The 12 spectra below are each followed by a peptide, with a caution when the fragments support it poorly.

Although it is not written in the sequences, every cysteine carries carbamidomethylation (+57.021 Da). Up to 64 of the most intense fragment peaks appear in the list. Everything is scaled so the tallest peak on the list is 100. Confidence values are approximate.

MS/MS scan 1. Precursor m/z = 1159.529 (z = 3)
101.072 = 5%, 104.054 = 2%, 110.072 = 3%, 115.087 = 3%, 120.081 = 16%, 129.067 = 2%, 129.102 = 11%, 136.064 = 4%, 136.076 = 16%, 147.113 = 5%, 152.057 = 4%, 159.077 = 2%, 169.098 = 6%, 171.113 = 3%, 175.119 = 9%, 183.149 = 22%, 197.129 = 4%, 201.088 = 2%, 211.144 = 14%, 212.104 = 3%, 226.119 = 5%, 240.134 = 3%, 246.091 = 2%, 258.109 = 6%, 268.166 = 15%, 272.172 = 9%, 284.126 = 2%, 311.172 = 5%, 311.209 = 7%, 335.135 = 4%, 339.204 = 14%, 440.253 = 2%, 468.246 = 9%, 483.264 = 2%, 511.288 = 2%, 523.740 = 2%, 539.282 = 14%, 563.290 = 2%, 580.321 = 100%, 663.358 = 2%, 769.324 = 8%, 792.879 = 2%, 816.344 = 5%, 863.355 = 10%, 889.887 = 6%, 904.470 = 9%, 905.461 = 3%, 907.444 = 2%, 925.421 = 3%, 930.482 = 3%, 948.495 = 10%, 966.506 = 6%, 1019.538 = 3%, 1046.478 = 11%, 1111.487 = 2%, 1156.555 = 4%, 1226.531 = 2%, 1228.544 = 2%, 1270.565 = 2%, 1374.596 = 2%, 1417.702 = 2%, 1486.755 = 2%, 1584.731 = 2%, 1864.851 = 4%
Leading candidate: YGNADADRPPVNMDDFIPLGAEAPSTT(ph)PPNPR at M+1
Probability correct: 65%
Other contenders: YGNADADRPPVNMDDFIPLGAEAPS(ph)TTPPNPR at M+1 [20%]; YGNADADRPPVNMDDFIPLGAEAPST(ph)TPPNPR at M+1 [5%]
The fragments leave the site open.
Peak labels for the leading candidate: 175.119 y1; 272.172 y2; 483.264 y4; 580.321 y5; 1046.478 y9; 523.740 y9++; 1374.596 y13; 1584.731 y15; 792.879 y15++; 335.135 b3; 863.355 b8; 1156.555 b11; 1270.565 b12; 816.344 b15++; 889.887 b16++; 563.290 y5-NH3; 663.358 y6-H3PO4; 948.495 y9-H3PO4; 1019.538 y10-H3PO4; 1228.544 y11-H2O; 1486.755 y15-H3PO4; 101.072 int GA-CO; 129.067 int GA; 169.098 int AP; 171.113 int LG; 183.149 int IP-CO; 197.129 int PV; 201.088 int AE; 211.144 int IP; 212.104 int PN; 246.091 int NM; 258.109 int ADA; 268.166 int PLG; 311.172 int PVN; 339.204 int PLGA; 468.246 int PLGAE; 539.282 int PLGAEA; 104.054 imm M; 120.081 imm F; 136.076 imm Y

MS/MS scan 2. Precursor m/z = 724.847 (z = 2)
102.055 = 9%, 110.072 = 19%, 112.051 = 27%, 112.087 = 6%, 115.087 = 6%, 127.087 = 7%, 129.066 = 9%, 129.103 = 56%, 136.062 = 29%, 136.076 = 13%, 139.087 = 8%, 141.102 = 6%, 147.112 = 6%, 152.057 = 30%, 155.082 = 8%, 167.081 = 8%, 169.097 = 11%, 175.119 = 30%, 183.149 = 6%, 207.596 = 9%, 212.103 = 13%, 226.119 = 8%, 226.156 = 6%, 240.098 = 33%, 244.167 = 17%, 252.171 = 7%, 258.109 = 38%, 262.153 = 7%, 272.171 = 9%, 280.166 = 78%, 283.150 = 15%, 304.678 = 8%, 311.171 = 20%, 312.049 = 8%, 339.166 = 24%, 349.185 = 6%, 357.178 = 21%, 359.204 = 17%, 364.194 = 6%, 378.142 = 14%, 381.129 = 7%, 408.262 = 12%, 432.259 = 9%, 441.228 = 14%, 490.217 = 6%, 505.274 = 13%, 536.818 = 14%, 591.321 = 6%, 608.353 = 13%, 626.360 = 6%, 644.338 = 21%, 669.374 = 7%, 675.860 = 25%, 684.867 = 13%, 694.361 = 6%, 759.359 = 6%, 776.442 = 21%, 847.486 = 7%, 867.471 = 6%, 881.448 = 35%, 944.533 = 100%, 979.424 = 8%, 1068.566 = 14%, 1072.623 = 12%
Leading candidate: EQVIPGT(ph)PDKER
Probability correct: 80%
Other contenders: other [20%]
Peak labels: 175.119 y1; 432.259 y3; 644.338 y5; 979.424 y8; 490.217 y8++; 258.109 b2; 357.178 b3; 364.194 y6-H3PO4++; 881.448 y8-H3PO4; 441.228 y8-H3PO4++; 240.098 b2-H2O; 339.166 b3-H2O; 102.055 a1; 675.860 p-H3PO4++; 112.087 imm R-NH3

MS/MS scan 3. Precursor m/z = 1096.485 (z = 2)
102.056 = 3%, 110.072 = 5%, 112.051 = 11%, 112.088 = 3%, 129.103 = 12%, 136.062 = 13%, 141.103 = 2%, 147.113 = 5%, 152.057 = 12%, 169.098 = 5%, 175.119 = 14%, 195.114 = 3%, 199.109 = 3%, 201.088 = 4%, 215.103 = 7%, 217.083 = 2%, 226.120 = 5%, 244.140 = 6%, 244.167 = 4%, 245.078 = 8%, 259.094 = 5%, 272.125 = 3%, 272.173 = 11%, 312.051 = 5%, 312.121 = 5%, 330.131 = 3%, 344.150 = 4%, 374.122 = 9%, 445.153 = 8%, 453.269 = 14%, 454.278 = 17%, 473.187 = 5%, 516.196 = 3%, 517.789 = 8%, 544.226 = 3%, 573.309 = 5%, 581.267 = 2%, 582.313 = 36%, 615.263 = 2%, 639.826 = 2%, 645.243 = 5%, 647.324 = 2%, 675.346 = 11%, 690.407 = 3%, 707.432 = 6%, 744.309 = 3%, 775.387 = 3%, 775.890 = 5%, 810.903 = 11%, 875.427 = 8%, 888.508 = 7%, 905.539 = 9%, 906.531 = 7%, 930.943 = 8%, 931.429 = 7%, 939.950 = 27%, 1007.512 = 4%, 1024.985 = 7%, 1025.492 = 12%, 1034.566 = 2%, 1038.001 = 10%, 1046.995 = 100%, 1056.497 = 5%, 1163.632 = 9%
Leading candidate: VDEEAAEADEEPTPRPLS(ph)R at M+1
Probability correct: 98%
Other contenders: -
Peak labels: 175.119 y1; 215.103 b2; 344.150 b3; 473.187 b4; 544.226 b5; 615.263 b6; 744.309 b7; 244.140 y2-H3PO4; 454.278 y4-H3PO4; 707.432 y6-H3PO4; 905.539 y8-H3PO4; 1034.566 y9-H3PO4; 517.789 y9-H3PO4++; 582.313 y10-H3PO4++; 639.826 y11-H3PO4++; 675.346 y12-H3PO4++; 775.387 y14-H3PO4++; 810.903 y15-H3PO4++; 875.427 y16-H3PO4++; 939.950 y17-H3PO4++; 1046.995 p-H3PO4++; 199.109 int PT; 201.088 int EA; 217.083 int DE-CO; 245.078 int DE; 259.094 int EE; 272.125 int EAA; 312.121 int EEA-H2O; 330.131 int EEA; 374.122 int DEE; 102.056 imm E; 112.088 imm R-NH3; 775.890 y14-H3PO4++ isotope

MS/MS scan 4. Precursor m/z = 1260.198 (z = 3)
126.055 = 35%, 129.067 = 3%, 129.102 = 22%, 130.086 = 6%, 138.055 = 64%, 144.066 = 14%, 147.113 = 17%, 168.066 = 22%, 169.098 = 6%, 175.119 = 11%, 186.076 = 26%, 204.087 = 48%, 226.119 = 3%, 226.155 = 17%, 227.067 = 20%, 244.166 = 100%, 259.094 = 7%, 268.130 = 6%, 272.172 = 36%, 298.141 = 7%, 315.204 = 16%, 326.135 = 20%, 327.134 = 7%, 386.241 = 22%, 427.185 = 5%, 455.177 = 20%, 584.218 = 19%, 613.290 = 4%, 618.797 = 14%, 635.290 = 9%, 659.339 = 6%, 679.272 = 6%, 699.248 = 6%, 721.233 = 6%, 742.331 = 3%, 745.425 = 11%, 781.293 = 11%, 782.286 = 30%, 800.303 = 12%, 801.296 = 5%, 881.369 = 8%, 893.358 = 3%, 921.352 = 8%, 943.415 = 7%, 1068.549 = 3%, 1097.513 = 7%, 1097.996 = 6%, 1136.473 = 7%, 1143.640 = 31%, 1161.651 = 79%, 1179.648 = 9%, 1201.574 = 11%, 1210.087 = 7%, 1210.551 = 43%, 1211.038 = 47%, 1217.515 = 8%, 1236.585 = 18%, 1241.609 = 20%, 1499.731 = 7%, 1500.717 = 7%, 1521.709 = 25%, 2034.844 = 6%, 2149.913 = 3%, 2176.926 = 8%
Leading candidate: no reliable match

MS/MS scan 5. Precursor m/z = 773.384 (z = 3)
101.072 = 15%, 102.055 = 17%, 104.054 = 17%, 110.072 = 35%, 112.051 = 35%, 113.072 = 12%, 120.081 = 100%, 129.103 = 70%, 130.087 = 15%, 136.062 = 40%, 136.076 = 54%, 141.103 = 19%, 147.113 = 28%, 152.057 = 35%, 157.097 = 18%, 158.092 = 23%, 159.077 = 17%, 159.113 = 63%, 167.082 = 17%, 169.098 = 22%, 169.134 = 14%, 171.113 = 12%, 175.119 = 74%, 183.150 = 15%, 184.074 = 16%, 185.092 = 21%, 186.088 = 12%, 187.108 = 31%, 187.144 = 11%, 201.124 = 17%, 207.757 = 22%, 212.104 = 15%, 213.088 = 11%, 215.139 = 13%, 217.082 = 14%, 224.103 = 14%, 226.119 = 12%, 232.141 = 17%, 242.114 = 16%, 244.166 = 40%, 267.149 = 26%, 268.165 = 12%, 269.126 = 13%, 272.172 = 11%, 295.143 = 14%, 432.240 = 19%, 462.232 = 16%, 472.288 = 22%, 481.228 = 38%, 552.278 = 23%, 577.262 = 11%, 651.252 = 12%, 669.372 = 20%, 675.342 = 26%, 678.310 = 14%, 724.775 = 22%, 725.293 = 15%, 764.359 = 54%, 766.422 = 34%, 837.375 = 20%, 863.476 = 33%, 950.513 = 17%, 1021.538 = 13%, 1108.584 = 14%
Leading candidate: SVGGSIDPNGLLSASPPS(ph)QPLSR at M+2
Probability correct: 80%
Other contenders: SVGGSIDPN(deam)GLLSASPPS(ph)QPLSR at M+1 [5%]
The extra dalton could be deamidation or an isotope peak.
Peak labels for the leading candidate: 175.119 y1; 472.288 y4; 481.228 y8++; 187.108 b2; 158.092 y1-NH3; 669.372 y6-H3PO4; 766.422 y7-H3PO4; 863.476 y8-H3PO4; 432.240 y8-H3PO4++; 950.513 y9-H3PO4; 1021.538 y10-H3PO4; 1108.584 y11-H3PO4; 169.098 b2-H2O; 226.119 b3-H2O; 159.113 a2; 269.126 int PNG; 101.072 imm Q

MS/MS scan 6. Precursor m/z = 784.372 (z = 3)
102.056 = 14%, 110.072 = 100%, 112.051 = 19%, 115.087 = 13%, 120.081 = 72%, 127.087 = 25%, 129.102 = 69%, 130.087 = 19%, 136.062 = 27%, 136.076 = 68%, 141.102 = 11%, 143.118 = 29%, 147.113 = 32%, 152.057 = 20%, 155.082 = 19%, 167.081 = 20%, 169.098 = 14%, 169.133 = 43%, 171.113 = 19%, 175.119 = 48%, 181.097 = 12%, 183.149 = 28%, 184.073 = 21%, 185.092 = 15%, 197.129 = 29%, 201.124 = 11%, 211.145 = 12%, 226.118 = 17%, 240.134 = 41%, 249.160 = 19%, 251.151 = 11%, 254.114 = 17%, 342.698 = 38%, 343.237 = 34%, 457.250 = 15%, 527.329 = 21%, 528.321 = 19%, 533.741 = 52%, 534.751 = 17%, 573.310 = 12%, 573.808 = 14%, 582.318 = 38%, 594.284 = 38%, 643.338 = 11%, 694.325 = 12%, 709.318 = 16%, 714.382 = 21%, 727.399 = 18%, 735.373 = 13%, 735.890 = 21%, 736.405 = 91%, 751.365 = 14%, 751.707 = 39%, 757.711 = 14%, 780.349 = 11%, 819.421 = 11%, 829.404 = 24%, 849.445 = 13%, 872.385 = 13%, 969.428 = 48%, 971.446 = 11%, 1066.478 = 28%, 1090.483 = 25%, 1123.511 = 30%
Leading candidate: IYDKEAVFYT(ph)PIDADGQPVK at M+2
Probability correct: 45%
Other contenders: IYDKEAVFY(ph)TPIDADGQPVK at M+2 [40%]; other [15%]
The fragments leave the site open.
Peak labels for the leading candidate: 147.113 y1; 343.237 y3; 528.321 y5; 643.338 y6; 714.382 y7; 829.404 y8; 819.421 b7; 129.102 y1-H2O; 130.087 y1-NH3; 249.160 a2; 102.056 imm E; 120.081 imm F; 136.076 imm Y

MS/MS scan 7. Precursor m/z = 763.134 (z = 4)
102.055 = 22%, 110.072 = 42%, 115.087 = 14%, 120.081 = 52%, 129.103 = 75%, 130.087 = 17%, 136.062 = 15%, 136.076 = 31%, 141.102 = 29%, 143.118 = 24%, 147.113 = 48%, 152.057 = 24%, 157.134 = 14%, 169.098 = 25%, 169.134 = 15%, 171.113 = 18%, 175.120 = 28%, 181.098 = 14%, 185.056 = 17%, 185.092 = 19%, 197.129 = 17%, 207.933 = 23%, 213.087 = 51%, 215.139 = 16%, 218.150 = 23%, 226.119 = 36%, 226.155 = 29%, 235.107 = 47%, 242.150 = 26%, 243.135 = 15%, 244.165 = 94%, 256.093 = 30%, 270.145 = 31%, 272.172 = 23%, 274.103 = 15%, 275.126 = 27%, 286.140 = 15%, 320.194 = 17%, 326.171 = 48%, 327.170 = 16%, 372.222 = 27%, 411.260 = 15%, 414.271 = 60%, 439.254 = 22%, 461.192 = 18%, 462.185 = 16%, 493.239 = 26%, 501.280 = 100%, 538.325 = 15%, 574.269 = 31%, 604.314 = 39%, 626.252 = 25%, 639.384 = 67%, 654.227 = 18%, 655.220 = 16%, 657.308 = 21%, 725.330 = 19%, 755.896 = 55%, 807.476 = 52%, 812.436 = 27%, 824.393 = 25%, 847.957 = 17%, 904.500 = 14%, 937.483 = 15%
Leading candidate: QQSFT(ph)PTAGIELAIPSRPATPADATTTPK at M+2
Probability correct: 50%
Other contenders: QQS(ph)FTPTAGIELAIPSRPATPADATTTPK at M+2 [35%]
The fragments leave the site open.
Peak labels for the leading candidate: 147.113 y1; 244.165 y2; 755.896 y15++; 812.436 y16++; 847.957 y17++; 904.500 y18++; 129.103 y1-H2O; 130.087 y1-NH3; 226.155 y2-H2O; 493.239 y10-NH3++; 654.227 b5-H2O; 242.150 int AGI; 270.145 int PTA; 102.055 imm E; 120.081 imm F

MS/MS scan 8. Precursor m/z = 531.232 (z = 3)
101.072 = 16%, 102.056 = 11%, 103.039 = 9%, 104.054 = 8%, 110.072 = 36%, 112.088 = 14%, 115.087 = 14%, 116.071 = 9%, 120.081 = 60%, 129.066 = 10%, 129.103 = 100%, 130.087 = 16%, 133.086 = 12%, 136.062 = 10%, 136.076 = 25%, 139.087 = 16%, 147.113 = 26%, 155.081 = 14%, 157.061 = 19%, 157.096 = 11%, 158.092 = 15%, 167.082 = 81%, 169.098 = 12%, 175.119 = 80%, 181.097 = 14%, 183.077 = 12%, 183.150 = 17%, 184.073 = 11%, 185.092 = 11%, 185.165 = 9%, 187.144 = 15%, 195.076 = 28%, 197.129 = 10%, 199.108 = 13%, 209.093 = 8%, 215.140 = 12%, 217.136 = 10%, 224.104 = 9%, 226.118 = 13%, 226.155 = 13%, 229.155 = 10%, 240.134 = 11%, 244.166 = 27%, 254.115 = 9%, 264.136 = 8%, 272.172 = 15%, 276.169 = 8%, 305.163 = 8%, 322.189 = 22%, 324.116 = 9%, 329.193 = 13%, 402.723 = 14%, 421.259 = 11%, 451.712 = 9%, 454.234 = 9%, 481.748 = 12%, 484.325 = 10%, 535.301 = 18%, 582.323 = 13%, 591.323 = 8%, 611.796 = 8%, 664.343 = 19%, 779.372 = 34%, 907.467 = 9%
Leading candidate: SS(ph)PEGFKDENVFR
Probability correct: 80%
Other contenders: S(ph)SPEGFKDENVFR [20%]
The fragments leave the site open.
Peak labels for the leading candidate: 175.119 y1; 322.189 y2; 421.259 y3; 535.301 y4; 664.343 y5; 779.372 y6; 907.467 y7; 454.234 y7++; 158.092 y1-NH3; 305.163 y2-NH3; 611.796 y10-H2O++; 157.061 b2-H3PO4; 254.115 b3-H3PO4; 102.056 imm E; 112.088 imm R-NH3; 120.081 imm F

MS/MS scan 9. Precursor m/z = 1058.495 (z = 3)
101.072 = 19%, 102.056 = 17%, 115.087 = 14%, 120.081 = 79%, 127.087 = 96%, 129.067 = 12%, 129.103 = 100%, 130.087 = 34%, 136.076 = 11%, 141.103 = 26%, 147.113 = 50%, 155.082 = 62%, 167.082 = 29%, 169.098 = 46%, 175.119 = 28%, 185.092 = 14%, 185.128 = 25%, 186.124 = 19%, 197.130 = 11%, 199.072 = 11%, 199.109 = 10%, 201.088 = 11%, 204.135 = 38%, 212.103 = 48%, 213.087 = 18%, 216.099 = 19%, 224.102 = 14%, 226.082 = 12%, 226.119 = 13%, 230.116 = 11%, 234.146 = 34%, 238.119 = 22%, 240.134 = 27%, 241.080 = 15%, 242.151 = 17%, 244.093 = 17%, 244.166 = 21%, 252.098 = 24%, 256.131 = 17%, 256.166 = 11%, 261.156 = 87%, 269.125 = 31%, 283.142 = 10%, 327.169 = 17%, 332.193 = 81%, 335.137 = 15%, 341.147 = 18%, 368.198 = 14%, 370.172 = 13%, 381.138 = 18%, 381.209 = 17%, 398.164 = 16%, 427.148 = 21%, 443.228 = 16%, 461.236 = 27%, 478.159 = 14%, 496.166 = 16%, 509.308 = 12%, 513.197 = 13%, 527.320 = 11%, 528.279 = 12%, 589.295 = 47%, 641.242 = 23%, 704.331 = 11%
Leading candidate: IAIQTLQNTNPSAAPAAQNNLS(ph)DDDFFSK at M+2
Probability correct: 45%
Other contenders: other [55%]
Peak labels: 147.113 y1; 234.146 y2; 381.209 y3; 528.279 y4; 185.128 b2; 527.320 b5; 129.103 y1-H2O; 130.087 y1-NH3; 256.131 y4-NH3++; 509.308 b5-H2O; 101.072 imm Q; 120.081 imm F

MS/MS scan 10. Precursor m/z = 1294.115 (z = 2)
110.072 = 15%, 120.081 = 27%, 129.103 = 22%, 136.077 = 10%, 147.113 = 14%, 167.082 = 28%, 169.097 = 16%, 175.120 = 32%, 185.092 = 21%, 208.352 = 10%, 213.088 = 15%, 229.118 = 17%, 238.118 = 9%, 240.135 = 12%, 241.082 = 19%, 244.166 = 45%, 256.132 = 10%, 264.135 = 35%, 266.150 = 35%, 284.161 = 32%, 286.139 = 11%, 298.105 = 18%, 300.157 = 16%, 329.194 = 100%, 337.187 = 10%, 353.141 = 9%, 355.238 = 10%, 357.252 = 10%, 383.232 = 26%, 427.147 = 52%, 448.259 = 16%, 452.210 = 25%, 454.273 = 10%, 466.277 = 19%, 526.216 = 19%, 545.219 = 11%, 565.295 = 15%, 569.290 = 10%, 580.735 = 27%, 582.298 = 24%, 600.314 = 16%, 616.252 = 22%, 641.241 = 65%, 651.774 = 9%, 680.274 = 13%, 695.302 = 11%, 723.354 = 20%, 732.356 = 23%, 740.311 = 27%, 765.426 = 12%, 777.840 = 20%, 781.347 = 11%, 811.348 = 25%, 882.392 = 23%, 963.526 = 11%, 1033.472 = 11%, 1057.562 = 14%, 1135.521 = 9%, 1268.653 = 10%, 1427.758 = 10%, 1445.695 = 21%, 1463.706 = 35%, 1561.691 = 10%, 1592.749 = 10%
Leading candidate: IDAPSVVTIEPPHVSGSGYPSS(ph)PGR at M+1
Probability correct: 50%
Other contenders: IDAPSVVTIEPPHVS(ph)GSGYPSSPGR at M+1 [30%]; IDAPSVVTIEPPHVSGS(ph)GYPSSPGR at M+1 [5%]
The fragments leave the site open.
Peak labels for the leading candidate: 175.120 y1; 329.194 y3; 680.274 y6; 1561.691 y15; 781.347 y15++; 229.118 b2; 300.157 b3; 582.298 y6-H3PO4; 1033.472 y11-H3PO4; 1463.706 y15-H3PO4; 732.356 y15-H3PO4++; 1592.749 y16-H3PO4; 1135.521 y22-NH3++; 565.295 b6-H2O; 765.426 b8-H2O; 238.118 int APS-H2O; 256.132 int APS; 266.150 int PSV-H2O; 284.161 int PSV; 383.232 int PSVV; 110.072 imm H; 136.077 imm Y

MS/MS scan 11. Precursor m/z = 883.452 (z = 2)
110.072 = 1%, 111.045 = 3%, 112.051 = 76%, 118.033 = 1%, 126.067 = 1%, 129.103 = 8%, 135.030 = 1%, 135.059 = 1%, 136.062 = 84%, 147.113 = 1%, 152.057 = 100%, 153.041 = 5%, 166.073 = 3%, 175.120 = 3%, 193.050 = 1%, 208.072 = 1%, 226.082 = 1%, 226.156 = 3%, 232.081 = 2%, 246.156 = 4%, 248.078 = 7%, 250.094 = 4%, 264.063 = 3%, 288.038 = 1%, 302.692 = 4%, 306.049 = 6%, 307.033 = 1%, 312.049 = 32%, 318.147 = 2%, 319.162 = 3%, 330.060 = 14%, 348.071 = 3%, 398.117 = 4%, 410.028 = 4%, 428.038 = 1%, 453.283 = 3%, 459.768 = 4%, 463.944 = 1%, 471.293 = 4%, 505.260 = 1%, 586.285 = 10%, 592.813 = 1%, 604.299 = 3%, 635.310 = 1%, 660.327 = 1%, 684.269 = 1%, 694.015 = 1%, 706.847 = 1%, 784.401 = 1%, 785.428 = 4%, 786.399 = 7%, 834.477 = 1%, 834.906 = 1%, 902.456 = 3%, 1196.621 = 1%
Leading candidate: KAAVTPKS(ph)PATQSVGDK at M+1
Probability correct: 80%
Other contenders: other [20%]
Peak labels: 147.113 y1; 319.162 y3; 505.260 y5; 902.456 y9; 471.293 b5; 129.103 y1-H2O; 1196.621 y12-H3PO4; 453.283 b5-H2O

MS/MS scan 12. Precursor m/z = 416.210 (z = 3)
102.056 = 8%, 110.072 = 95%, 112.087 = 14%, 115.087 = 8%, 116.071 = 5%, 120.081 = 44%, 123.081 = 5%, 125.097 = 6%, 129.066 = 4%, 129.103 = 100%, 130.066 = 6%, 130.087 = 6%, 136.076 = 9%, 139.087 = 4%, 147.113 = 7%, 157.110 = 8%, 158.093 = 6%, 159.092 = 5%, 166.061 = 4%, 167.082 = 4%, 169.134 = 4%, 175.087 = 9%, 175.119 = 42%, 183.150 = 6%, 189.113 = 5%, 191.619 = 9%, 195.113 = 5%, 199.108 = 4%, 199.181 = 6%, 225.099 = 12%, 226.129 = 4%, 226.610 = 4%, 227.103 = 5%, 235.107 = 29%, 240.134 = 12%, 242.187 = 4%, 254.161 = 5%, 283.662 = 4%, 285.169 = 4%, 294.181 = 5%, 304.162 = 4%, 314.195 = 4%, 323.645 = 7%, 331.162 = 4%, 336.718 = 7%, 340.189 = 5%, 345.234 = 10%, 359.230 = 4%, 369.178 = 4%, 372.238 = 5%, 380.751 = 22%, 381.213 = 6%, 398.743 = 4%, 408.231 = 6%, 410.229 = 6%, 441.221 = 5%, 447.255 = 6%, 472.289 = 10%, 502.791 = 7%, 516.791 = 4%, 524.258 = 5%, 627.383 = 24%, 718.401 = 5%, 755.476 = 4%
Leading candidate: unidentified

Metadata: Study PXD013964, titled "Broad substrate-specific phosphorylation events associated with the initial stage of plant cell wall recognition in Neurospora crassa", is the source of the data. The sample originates from Neurospora crassa. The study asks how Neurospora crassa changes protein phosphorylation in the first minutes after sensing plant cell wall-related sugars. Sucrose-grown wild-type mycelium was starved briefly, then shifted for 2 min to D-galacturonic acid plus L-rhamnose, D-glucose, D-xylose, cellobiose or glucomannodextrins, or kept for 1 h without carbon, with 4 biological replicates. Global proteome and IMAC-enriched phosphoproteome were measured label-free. Enzymatic digestion was performed using trypsin. Recorded on Q Exactive.